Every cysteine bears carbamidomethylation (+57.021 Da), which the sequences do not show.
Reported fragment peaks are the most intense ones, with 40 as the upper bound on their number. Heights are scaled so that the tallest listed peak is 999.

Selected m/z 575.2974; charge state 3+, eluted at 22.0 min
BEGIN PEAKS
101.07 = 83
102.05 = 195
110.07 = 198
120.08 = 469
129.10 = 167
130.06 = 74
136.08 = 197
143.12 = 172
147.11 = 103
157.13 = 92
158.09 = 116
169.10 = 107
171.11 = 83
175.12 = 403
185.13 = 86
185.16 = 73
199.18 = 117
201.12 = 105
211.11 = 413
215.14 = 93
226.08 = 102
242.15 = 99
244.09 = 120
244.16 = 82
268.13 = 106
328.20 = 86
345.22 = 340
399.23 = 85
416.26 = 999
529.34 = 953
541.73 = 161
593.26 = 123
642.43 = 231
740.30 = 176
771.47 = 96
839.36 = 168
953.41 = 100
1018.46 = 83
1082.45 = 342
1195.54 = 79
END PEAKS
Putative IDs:
#1 LN(-nh3)GSTHM(ox)VNELIAGLR, 75%
Measured neutral mass: 1722.870 Da
Marked peaks:
y4+ 416.26
y5+ 529.34
b2+ 211.11
y1+ 175.12
b10+ 1082.45
y3+ 345.22
y6+ 642.43
H immonium 110.07
E immonium 102.05
b7+ 740.30
internal GL-CO 143.12
b8+ 839.36
b10++ 541.73
b6+ 593.26
internal NE 244.09
y1-NH3+ 158.09
b3+ 268.13
internal NE-H2O 226.08
b9+ 953.41
internal IAG 242.15
y7+ 771.47
internal IA-CO 157.13
internal IA 185.13
y3-NH3+ 328.20
y4-NH3+ 399.23
internal GL 171.11
b10-CH4SO+ 1018.46
b11+ 1195.54

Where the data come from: Proteolysis: trypsin. Data were collected with HCD fragmentation on Q Exactive HF.